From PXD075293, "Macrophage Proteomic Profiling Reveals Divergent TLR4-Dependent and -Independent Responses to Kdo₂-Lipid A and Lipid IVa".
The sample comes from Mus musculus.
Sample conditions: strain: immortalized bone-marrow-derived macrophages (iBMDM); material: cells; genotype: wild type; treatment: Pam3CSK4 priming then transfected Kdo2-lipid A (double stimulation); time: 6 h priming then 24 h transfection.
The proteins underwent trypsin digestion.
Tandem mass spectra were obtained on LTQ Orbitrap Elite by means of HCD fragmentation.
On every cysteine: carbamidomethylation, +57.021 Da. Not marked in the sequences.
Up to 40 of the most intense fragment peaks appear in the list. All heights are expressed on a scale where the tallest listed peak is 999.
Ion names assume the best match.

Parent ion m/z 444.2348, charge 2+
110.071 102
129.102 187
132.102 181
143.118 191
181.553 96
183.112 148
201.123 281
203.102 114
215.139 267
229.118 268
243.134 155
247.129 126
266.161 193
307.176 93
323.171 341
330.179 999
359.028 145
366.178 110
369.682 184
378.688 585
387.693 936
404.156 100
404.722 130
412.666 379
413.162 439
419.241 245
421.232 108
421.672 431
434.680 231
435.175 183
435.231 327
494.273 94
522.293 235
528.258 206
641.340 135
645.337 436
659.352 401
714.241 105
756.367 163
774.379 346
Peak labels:
y1 +L: 132.102
y2 +D: 247.129
y4 +KF: 522.293
y5 +H: 659.352
y5++: 330.179
y6 +D: 774.379
y6++: 387.693
b2 +LD: 229.118
b3 +H: 366.178
b4 +K: 494.273
b5 +F: 641.340
b6 +D: 756.367
b6++: 378.688
b6-H2O++: 369.682
a2: 201.123
p-H2O++: 435.231
internal HK: 266.161
internal DHKF: 528.258
imm. H: 110.071
Possible sequences:
1. LDHKFDL (99%)
PTMs: none
Chemical formula: C41H62N10O12
Calculated mass: 886.4549 Da
Precursor error: +0.2 ppm
Bonds covered: 6 of 6
Precursor neutral mass: 886.455 Da
Cleavage: one end was not made by the enzyme
Order taken from the database: none